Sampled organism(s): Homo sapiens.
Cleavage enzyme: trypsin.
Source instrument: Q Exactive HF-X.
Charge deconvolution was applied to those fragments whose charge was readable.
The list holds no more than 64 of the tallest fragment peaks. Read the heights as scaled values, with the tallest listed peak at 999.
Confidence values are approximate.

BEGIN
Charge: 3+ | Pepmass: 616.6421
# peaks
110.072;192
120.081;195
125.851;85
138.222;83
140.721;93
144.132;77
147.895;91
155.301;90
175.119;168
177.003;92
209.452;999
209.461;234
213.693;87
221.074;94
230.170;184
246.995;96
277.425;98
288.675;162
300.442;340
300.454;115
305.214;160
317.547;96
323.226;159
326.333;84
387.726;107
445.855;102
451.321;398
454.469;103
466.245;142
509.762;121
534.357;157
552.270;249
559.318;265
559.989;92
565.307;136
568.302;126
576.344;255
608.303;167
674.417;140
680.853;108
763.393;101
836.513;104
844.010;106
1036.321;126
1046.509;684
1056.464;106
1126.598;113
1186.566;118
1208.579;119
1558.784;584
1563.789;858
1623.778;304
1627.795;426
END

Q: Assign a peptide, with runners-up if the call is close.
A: (tmtpro)-RDPEEDGM(ox)M(ox)K(tmtpro) - 0.99

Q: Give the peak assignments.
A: b2^2+ at 288.675, cleaved tag at 305.214, y1 at 451.321, b5^2+ at 466.245, y2-64 at 534.357, b7^2+ at 552.270, b2-17 at 559.318, b2 at 576.344, b6 at 1046.509, b8-64 at 1186.566, y8-64 at 1208.579

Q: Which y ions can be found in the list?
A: y1.

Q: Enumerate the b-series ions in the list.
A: b2, b5, b6 and b7.

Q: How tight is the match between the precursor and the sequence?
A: Computed m/z 616.6423, giving -0.3 ppm error.